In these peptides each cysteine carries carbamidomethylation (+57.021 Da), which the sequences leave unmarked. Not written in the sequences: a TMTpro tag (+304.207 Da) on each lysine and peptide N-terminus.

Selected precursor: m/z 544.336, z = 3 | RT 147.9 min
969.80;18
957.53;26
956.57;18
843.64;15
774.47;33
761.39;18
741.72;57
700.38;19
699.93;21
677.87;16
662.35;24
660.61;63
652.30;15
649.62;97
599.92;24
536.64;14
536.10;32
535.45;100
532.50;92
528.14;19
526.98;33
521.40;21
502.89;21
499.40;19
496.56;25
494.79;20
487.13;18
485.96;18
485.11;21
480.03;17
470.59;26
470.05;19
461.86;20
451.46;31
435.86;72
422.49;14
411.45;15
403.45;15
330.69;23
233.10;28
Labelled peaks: 233.10 [y2], 662.35 [y6], 761.39 [y7], 660.61 [b3], 435.86 [b5(2+)], 969.80 [b6], 536.10 [b7(2+)], 599.92 [b8(2+)], 649.62 [b9(2+)], 699.93 [b10(2+)], 526.98 [b7-18(2+)], 741.72 [b11-18(2+)]
Best hit: LLEPLVTQVTTL
Estimated confidence: good
Not ruled out: none in contention
Modifications: only the fixed ones
Molecular formula: C69[13C]7H132N14[15N]2O22
Monoisotopic mass: 1629.9878 Da
Matched intensity: 41%
Cleavages seen: 7 of 11
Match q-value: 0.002
Order taken from the database: L1-E3, P4-L5, T11-L12

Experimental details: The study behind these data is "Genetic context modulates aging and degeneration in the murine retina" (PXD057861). Species: Mus musculus. Sample details: material: retina; mixed conditions: nine mouse strains at 4, 12 and 18 months, both sexes, plus pooled carrier channel. The enzyme used for digestion was trypsin. Recorded with CID fragmentation (instrument: Orbitrap Eclipse). Fragment masses are of low resolution, good to about 0.5 m/z.